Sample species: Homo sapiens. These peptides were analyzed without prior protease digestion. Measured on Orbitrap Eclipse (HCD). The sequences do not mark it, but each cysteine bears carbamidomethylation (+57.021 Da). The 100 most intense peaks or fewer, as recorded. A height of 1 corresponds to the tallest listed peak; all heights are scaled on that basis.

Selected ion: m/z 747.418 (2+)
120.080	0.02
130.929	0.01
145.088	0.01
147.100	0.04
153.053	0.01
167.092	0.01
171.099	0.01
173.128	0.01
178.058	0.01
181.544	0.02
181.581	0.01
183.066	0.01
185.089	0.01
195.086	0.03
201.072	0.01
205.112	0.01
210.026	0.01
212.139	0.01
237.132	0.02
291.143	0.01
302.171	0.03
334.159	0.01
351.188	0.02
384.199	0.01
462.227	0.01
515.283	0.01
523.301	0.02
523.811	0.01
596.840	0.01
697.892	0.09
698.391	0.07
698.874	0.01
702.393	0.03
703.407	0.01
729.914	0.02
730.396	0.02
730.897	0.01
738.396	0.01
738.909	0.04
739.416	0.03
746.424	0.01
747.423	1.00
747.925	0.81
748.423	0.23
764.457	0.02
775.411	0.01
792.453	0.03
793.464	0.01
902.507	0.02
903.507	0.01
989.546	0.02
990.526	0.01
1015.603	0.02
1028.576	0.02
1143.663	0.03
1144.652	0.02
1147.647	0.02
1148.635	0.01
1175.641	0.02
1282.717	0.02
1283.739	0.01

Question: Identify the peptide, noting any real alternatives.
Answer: GHRQLSLPRFPSV
ID confidence: very strong
Next best: none close

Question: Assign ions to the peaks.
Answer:
120.08 immonium F
167.09 a2
195.09 b2
302.17 y3
334.16 b3-NH3
351.19 b3
462.23 b4-NH3
523.30 b9++
596.84 b10++
702.39 y6
738.91 precursor-NH3++
739.42 precursor-NH3++ isotope
747.42 precursor++
747.93 precursor++ isotope
748.42 precursor++ 2nd isotope
764.46 a7
775.41 b7-NH3
792.45 b7
902.51 y8
903.51 y8 isotope
1015.60 y9
1028.58 b9-NH3
1143.66 y10
1175.64 b10-NH3
1282.72 y11-NH3

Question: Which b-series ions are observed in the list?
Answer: b2, b3, b7, b9 and b10.

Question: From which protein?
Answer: Proline-rich protein 4 (PRR4, Q16378), residues 98 to 110.

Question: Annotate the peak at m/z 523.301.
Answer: The annotation at m/z 523.301 is b9++, which stands for the first 9 residues (GHRQLSLPR), charge 2+.